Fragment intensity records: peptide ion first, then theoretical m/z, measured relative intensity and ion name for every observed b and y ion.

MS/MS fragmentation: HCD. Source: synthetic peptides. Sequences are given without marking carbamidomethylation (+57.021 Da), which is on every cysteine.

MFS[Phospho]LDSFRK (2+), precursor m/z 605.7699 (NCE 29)
147.113   19.0 y1
279.116   48.0 b2
303.214   9.0 y2
326.674   7.0 y5++
446.115   15.0 b3
450.282   9.0 y3
466.716   22.0 y7++
537.314   74.0 y4
540.250   8.0 y8++
652.341   100.0 y5
765.425   67.0 y6
932.424   37.0 y7
1079.492   7.0 y8

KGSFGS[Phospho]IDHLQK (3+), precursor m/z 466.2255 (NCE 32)
138.089   13.9 y2++
147.113   100.0 y1
186.124   19.4 b2
263.161   38.9 y4++
275.171   25.0 y2
320.674   16.7 y5++
388.255   33.3 y3
477.246   11.1 b5
525.314   44.4 y4
640.341   72.2 y5

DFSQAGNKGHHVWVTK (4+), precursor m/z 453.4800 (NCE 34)
147.113   56.0 y1
248.160   79.0 y2
263.103   25.0 b2
316.692   2.0 y5++
347.229   26.0 y3
350.135   2.0 b3
385.221   50.0 y6++
402.556   2.0 y10+++
421.563   8.0 y11+++
445.242   27.0 y12+++
453.751   9.0 y7++
482.262   92.0 y8++
487.928   6.0 y13+++
516.939   36.0 y14+++
533.308   41.0 y4
546.309   12.0 y9++
565.962   2.0 y15+++
603.331   9.0 y10++
631.841   39.0 y11++
667.360   100.0 y12++
731.389   3.0 y13++
769.436   13.0 y6
774.905   3.0 y14++
906.494   4.0 y7
963.516   8.0 y8
1091.611   1.0 y9

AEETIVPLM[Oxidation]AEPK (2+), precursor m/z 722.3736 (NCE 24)
201.087   16.0 b2
244.166   3.0 y2
330.130   12.0 b3
431.177   14.0 b4
544.261   23.0 b5
591.281   2.0 y5
622.334   2.0 y11++
643.330   17.0 b6
704.365   2.0 y6
801.417   100.0 y7
900.486   75.0 y8
1013.570   18.0 y9
1114.618   12.0 y10
1243.660   3.0 y11

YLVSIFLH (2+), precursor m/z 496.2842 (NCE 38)
156.077   100.0 y1
269.161   38.0 y2
277.155   30.0 b2
416.229   37.0 y3
529.313   4.0 y4
616.345   13.0 y5
715.414   7.0 y6
828.498   1.0 y7

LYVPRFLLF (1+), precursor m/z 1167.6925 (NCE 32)
277.155   64.0 b2
376.223   15.0 b3
629.377   60.0 b5
776.445   21.0 b6
792.477   100.0 y6
889.529   19.0 b7
891.545   20.0 y7
1002.614   65.0 b8

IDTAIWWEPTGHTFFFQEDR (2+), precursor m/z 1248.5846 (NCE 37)
175.119   40.0 y1
229.118   24.0 b2
290.146   16.0 y2
330.166   55.0 b3
401.203   82.0 b4
514.287   13.0 b5
694.315   20.0 y5
700.366   11.0 b6
741.344   14.0 y12++
841.384   20.0 y6
988.452   26.0 y7
1089.500   29.0 y8
1226.559   16.0 y9
1283.580   11.0 y10
1481.681   100.0 y12
1610.723   15.0 y13
1796.803   14.0 y14
1982.882   10.0 y15

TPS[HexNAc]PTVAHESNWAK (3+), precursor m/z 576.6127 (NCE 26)
147.113   14.6 y1
199.108   64.0 b2
218.150   9.0 y2
404.229   2.2 y3
436.206   6.7 y7++
497.746   1.1 b8++
518.272   2.2 y4
521.259   2.2 y9++
562.267   5.6 b9++
571.783   5.6 y10++
605.304   11.2 y5
620.309   100.0 y11++
734.347   18.0 y6
755.844   2.2 b12++
765.365   39.3 y12++
813.892   11.2 y13++
871.406   16.9 y7
942.443   15.7 y8
1041.511   4.5 y9
1142.559   2.2 y10
1239.612   18.0 y11